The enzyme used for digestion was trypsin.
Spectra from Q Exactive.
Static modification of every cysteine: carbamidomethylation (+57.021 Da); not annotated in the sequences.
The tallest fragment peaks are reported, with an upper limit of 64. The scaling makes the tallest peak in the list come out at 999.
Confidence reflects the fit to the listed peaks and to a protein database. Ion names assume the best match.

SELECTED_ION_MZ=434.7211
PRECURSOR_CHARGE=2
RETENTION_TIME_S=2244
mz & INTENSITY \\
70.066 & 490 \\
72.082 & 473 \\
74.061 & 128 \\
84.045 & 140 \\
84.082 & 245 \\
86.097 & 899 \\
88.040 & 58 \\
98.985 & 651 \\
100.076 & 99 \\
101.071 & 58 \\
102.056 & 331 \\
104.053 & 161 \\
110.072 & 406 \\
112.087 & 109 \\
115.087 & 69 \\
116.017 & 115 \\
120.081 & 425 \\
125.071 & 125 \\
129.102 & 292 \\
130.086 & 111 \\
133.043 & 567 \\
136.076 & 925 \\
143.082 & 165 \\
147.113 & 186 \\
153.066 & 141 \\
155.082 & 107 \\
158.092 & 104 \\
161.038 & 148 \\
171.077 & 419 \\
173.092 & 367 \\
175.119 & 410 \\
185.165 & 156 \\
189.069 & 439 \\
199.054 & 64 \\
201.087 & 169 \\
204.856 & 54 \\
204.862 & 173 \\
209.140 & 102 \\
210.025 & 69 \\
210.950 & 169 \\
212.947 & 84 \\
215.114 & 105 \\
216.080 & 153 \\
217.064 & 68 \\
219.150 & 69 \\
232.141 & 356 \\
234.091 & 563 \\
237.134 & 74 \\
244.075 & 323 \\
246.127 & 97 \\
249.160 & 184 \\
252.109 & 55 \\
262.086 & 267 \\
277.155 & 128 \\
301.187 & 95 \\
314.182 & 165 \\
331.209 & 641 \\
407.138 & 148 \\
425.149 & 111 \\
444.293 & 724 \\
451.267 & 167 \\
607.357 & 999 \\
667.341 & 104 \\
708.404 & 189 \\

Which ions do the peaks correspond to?
y1 +R 175.119
y4 +VVA 444.293
y5 +Y 607.357
y6 +T 708.404
b2 +CT 262.086
b3 +Y 425.149
y1-NH3 158.092
b2-H2O 244.075
b3-H2O 407.138
a1 133.043
a2 234.091
Imm-V 72.082
Imm-T 74.061
Imm-R-NH3 112.087
Imm-Y 136.076

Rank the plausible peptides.
1) CTYVVAR	0.90

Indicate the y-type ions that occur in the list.
y1, y4, y5 and y6.

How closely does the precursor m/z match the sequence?
Computed m/z 434.7209, giving +0.4 ppm error.

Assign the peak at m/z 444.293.
m/z 444.293 corresponds to y4, i.e. the last 4 residues (VVAR), charge 1+.